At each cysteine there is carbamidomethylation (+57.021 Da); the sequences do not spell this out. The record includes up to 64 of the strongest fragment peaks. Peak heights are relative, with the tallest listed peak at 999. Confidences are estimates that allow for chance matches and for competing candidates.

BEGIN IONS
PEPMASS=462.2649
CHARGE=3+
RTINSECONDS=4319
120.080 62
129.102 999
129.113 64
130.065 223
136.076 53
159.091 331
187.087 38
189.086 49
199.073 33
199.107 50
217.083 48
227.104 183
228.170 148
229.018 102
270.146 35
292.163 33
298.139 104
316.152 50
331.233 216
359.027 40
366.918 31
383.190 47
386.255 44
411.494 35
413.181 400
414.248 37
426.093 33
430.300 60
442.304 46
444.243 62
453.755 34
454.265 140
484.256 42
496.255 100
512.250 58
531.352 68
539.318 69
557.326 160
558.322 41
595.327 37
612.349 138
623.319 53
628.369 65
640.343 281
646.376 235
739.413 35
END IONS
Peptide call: KVPEWVDTVKLA
Probability: 99%
Modified residues: none
Precursor mass error: -2.4 ppm
Backbone bonds with an ion: 7 of 11
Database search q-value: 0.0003
Protein's organism: Homo sapiens
Measured neutral mass: 1383.773 Da
Order taken from the database: K1-V2, P3-E4, K10-A12
Matched peaks: [(331.233, "y3+"), (430.300, "y4+"), (531.352, "y5+"), (646.376, "y6+"), (228.170, "b2+"), (454.265, "b4+"), (640.343, "b5+"), (739.413, "b6+"), (628.369, "y6-H2O+"), (623.319, "b5-NH3+"), (612.349, "a5+"), (298.139, "int(VDT-H2O)"), (316.152, "int(VDT)"), (413.181, "int(PEW)"), (442.304, "int(TVKL)"), (444.243, "int(DTVK)"), (512.250, "int(VPEW)"), (159.091, "W immonium")]

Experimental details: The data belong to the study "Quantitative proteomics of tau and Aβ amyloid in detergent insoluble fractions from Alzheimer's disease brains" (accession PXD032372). Taxonomy: Homo sapiens. Proteolysis: Lys-N. The peptide ions were fragmented by HCD; the mass spectrometer was Orbitrap Eclipse.